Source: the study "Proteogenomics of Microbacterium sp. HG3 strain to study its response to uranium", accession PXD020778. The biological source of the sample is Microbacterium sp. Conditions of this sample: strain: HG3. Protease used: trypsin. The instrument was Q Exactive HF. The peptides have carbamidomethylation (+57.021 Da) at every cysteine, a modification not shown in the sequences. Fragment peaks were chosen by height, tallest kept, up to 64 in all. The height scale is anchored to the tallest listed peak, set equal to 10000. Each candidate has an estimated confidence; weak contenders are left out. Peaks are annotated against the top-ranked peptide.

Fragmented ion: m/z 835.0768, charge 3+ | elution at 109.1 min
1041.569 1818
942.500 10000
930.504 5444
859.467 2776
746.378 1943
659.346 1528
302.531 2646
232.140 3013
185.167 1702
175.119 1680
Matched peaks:
y1 +R	175.12
y2 +G	232.14
y6	659.35
y7 +S	746.38
y8 +L	859.47
y9 +A	930.50
Peptide: DKDATDEETVEQLVALSQAIDGR - good
PTMs: none
Calculated mass: 2502.2086 Da
Share of listed intensity explained: 50%
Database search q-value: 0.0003
Order taken from the database: D1-V14, Q18-D21